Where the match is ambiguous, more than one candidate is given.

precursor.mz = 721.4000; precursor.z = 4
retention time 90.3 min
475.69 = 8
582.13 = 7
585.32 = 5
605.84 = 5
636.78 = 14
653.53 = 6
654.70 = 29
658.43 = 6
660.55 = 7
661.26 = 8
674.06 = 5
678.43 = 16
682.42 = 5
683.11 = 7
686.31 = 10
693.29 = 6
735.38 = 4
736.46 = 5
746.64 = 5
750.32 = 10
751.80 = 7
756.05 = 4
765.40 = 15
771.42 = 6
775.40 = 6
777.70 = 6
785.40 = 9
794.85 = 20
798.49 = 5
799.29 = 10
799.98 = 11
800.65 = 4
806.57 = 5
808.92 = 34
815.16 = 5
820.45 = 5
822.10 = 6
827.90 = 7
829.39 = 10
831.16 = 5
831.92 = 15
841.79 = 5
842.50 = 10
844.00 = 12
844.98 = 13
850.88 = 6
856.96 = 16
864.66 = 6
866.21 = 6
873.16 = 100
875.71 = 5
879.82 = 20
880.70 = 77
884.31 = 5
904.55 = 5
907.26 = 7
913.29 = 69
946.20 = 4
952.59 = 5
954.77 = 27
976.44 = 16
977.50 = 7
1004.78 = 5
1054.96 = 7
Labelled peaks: y8 = 952.59 | y13++ = 765.40 | y14++ +S = 808.92 | y15++ +A = 844.00 | y22+++ = 794.85 | b9 = 829.39 | b10 +F = 976.44 | b24+++ = 842.50 | b26+++ +IV = 913.29 | b10 isotope = 977.50
Peptide: DEASVKGAAFYGASLTKSFRVKPLIVQ
Est. probability: 99%
Also possible: -
Modified residues: none; Molecular formula: C132H212N34O38; Theoretical neutral mass: 2881.5702 Da; Precursor mass error: +0.2 ppm; Matched intensity: 25%; Bond coverage: 9 of 26; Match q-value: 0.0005; Neutral mass: 2881.571 Da; Order not fixed by the main ion series: D1-V5, K6-A9, Y11-G12, L15-F19, R20-L24, I25-V26

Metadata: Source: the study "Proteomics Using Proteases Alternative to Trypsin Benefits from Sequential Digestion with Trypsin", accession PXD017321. In terms of species, the sample is from Schizosaccharomyces pombe OY26. Sample conditions: strain: oy26; material: whole cell lysate; extract: in-gel digest with AspN. The protease here was Asp-N. Spectra were recorded on LTQ Orbitrap Elite using CID fragmentation. MS2 resolution: low (0.5 m/z tolerance).